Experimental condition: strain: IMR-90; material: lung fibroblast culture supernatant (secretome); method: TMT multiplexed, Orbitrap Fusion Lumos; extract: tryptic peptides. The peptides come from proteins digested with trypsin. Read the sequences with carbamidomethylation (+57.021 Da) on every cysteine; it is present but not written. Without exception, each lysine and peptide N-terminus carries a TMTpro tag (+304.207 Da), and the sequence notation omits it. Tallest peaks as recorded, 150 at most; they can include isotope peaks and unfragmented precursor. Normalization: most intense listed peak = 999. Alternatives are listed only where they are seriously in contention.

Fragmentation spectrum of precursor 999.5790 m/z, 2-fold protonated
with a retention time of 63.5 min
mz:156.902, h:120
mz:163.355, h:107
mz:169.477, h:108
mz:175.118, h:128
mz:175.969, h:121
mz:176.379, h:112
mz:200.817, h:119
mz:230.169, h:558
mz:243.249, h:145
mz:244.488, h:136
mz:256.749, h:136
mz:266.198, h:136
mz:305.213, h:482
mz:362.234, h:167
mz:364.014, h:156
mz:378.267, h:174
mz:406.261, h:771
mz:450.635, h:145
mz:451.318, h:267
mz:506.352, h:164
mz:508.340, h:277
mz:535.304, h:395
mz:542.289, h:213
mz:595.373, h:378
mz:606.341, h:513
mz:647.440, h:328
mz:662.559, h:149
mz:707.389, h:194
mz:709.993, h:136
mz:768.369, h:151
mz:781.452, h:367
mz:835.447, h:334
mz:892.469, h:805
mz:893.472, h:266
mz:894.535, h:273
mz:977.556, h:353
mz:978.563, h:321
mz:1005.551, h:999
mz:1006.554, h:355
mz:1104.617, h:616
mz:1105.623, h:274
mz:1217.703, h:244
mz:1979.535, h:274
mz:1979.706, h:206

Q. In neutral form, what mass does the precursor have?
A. 1997.143 Da [(m/z − 1.00728) × 2].

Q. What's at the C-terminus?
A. K, lysine.

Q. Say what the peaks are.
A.
1005.551  b7
892.469  b6
406.261  b1
1104.617  b8
606.341  b3
305.213  cleaved tag
535.304  b2
595.373  y3
781.452  y4
1006.554  b7 M+1
977.556  a7
835.447  b5
978.563  a7 M+1
508.340  y2
1105.623  b8 M+1
894.535  y5
451.318  y1
893.472  b6 M+1
1217.703  b9
707.389  b4
378.267  a1

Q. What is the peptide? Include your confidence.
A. TEATQGLVLWSGK
ID confidence: very high

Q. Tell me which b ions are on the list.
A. b1, b2, b3, b4, b5, b6, b7, b8 and b9.

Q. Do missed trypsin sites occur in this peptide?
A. No missed cleavages.

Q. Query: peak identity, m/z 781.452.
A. m/z: 781.452 | Ion: y4 | Description: the last 4 residues (WSGK), charge 1+